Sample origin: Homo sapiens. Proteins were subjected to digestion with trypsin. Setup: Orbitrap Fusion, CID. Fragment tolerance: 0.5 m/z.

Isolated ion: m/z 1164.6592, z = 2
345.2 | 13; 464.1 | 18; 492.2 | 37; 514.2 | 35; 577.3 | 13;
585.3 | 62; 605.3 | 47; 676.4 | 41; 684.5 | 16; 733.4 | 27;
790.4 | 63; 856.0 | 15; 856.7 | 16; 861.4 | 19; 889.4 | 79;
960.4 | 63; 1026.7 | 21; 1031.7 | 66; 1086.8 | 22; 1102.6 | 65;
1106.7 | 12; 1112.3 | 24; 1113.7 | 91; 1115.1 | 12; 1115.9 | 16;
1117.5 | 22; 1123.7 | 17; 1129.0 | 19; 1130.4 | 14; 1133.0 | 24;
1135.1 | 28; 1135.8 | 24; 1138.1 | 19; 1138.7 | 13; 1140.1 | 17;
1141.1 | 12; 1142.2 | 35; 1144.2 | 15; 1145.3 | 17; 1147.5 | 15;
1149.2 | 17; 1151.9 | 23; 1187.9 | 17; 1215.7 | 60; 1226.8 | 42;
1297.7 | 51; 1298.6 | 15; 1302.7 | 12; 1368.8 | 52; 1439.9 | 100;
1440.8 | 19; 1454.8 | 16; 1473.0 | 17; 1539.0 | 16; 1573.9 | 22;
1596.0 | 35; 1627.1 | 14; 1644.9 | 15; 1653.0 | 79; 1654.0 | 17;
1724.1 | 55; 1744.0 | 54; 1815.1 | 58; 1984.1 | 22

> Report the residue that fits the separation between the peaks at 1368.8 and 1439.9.
The two peaks differ by 71.1; this matches alanine (A), residue mass 71.0.

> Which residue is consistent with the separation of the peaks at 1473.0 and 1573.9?
The distance between the peaks is 100.9, which fits the residue mass of threonine (T), 101.0.

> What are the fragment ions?
514.2  y_4
585.3  y_5
684.5  y_6
856.7  y_8
1026.7  y_9
1113.7  y_10
1226.8  y_11
1297.7  y_12
1368.8  y_13
1439.9  y_14
1539.0  y_15
1596.0  y_16
1653.0  y_17
1724.1  y_18
1984.1  y_20
345.2  b_1
492.2  b_2
605.3  b_3
676.4  b_4
733.4  b_5
790.4  b_6
889.4  b_7
960.4  b_8
1031.7  b_9
1102.6  b_10
1215.7  b_11
1302.7  b_12
1473.0  b_13
1573.9  b_14
1644.9  b_15
1744.0  b_16
1815.1  b_17
1454.8  b_13-H2O
577.3  a_3
861.4  a_7
1298.6  y_12 13C
1440.8  y_14 13C
1654.0  y_17 13C

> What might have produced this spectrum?
- (+229.16)-DFLAGGVAAAISK(+42.01)TAVAPIER (99%)

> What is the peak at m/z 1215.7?
For m/z 1215.7, the assignment is b_11: the first 11 residues (DFLAGGVAAAI), charge 1+.

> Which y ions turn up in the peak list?
y4, y5, y6, y8, y9, y10, y11, y12, y13, y14, y15, y16, y17, y18 and y20.